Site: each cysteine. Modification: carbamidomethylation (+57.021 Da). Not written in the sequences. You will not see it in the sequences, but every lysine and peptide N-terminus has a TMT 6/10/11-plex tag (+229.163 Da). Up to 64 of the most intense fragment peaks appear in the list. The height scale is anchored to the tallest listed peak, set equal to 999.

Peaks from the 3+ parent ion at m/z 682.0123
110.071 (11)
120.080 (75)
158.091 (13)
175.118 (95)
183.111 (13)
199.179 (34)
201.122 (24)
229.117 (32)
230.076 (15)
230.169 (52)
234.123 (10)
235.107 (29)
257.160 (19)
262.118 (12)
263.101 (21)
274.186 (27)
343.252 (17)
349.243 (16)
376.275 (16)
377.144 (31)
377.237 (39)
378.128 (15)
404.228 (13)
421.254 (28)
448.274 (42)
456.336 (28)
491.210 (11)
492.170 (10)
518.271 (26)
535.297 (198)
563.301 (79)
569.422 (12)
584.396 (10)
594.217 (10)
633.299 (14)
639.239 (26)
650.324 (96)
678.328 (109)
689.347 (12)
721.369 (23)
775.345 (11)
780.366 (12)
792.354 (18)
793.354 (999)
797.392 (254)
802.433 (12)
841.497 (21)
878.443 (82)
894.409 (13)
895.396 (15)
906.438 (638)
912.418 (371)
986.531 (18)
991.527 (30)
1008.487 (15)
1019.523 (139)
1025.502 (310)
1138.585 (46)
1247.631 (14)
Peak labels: 120.080 is Imm-F, 158.091 is y1-NH3, 175.118 is y1, 201.122 is int DL-CO, 229.117 is int DL, 230.076 is int DN, 230.169 is tag ion, 234.123 is int NF-CO, 235.107 is int DF-CO, 257.160 is y2-NH3, 262.118 is int NF, 263.101 is int DF, 274.186 is y2, 349.243 is a1, 377.144 is int FDN, 377.237 is b1, 378.128 is int DFD, 404.228 is y3-NH3, 421.254 is y3, 448.274 is b2, 491.210 is int IDFD, 492.170 is int DFDN, 518.271 is y4-NH3, 535.297 is y4, 563.301 is b3, 633.299 is y5-NH3, 650.324 is y5, 678.328 is b4, 775.345 is b5-H2O, 780.366 is y6-NH3, 793.354 is b5, 797.392 is y6, 878.443 is a6, 894.409 is y7-H2O, 895.396 is y7-NH3, 906.438 is b6, 912.418 is y7, 991.527 is a7, 1019.523 is b7, 1025.502 is y8, 1138.585 is y9, 1247.631 is b9
Leading candidate: FADDDLIIDFDNFVR, probability 99%
Elemental formula: C91[13C]4H139N20[15N]O29 | Calculated mass: 2043.0152 Da | Mass error: -0.1 ppm | Matched intensity: 93% | Bonds covered: 14 of 14 | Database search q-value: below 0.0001 | Source protein: Calpain-2 catalytic subunit (CAPN2, A0ABI7WJN4) | Protein positions: 650-664 | Order taken from the database: none

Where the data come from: Source organism: Felis catus. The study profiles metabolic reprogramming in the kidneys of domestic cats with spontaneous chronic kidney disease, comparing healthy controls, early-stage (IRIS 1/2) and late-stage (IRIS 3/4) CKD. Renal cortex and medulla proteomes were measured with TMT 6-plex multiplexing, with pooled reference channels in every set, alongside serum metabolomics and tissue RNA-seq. Protein cleavage by trypsin. Note that the instrument was Orbitrap Fusion Lumos.